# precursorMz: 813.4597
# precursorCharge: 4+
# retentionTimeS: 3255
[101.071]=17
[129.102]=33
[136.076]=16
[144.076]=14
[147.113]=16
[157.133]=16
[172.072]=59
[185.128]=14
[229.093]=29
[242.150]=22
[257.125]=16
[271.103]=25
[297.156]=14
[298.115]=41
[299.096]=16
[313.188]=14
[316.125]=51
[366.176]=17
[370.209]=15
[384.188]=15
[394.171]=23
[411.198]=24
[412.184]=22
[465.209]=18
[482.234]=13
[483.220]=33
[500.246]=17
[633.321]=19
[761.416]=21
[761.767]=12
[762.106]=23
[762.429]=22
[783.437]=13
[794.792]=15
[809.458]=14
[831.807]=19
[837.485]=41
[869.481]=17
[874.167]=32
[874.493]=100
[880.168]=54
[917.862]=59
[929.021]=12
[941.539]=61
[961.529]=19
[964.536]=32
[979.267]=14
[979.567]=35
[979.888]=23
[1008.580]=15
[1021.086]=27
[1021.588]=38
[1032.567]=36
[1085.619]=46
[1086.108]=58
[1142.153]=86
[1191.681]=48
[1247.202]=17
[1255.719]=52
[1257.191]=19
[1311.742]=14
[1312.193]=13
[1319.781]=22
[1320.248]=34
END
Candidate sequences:
  NGGSLALQQVLELAVLRDDLIASLKNTEAAK: 99%
Elemental formula: C141H244N40O47
Monoisotopic mass: 3249.7933 Da
Mass error: +5.1 ppm
Bonds covered: 19 of 30
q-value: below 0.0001
From protein: GreA/GreB family elongation factor (Amuc_0531, B2UNZ9)
Protein positions: 218-248
Neutral mass: 3249.810 Da
Residues whose order the peaks leave open: N1-G2, V15-I21, N26-A30
Ions assigned: 101.07 -> Q immonium, 129.10 -> y1-H2O, 144.08 -> a2, 147.11 -> y1, 157.13 -> int LA-CO, 172.07 -> b2, 185.13 -> int LA, 229.09 -> b3, 242.15 -> int LQ, 257.13 -> int QQ, 298.12 -> b4-H2O, 299.10 -> b4-NH3, 313.19 -> int ALQ, 316.13 -> b4, 370.21 -> int LQQ, 411.20 -> b5-H2O, 412.18 -> b5-NH3, 482.23 -> b6-H2O, 483.22 -> b6-NH3, 500.25 -> b6, 633.32 -> y6, 761.42 -> y7, 761.77 -> y21 3+, 762.11 -> y21 3+ M+1, 794.79 -> y22 3+, 837.49 -> y23 3+, 874.49 -> y8, 880.17 -> y24 3+, 917.86 -> y25 3+, 929.02 -> y17 2+, 941.54 -> y26 3+, 961.53 -> y9, 964.54 -> y18 2+, 1021.09 -> y19 2+, 1021.59 -> y19 2+ M+1, 1032.57 -> y10, 1085.62 -> y20 2+, 1142.15 -> y21 2+, 1191.68 -> y22 2+, 1247.20 -> y23-NH3 2+, 1255.72 -> y23 2+

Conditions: Sample source (organism): Akkermansia muciniphila ATCC BAA-835. Sample conditions: strain: MucT (ATCC BAA-835); material: cells; medium: basal medium; treatment: vehicle control; time: 12 h. The proteins underwent trypsin digestion. The instrument in this experiment was Orbitrap Exploris 480; ions were fragmented by HCD.